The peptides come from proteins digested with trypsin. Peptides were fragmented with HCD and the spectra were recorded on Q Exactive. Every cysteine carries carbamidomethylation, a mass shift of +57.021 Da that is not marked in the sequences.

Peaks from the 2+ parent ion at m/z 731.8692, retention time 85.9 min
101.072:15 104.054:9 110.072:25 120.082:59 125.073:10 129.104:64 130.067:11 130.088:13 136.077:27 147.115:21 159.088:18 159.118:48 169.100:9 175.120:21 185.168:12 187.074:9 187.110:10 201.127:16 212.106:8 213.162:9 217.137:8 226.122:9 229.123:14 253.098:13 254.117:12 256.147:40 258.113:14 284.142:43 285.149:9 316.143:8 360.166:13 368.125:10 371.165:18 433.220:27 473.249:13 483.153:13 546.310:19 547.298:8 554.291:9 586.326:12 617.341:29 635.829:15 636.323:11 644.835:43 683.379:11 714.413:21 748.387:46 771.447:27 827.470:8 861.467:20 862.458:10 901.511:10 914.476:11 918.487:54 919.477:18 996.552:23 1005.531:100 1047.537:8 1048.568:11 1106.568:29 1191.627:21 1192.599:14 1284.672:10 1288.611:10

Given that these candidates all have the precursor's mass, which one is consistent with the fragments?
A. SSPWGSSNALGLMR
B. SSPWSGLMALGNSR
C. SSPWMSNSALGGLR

B fits best. Matched b and y fragment ions: 5 for A, 9 for B and 4 for C.

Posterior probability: 0.99
Identified fragments:
mz,ion
175.12,y1+
433.22,y4+
546.31,y5+
617.34,y6+
748.39,y7+
861.47,y8+
918.49,y9+
1005.53,y10+
644.84,y12++
1288.61,b13+
635.83,y12-H2O++
636.32,y12-NH3++
254.12,b3-H2O+
104.05,immonium M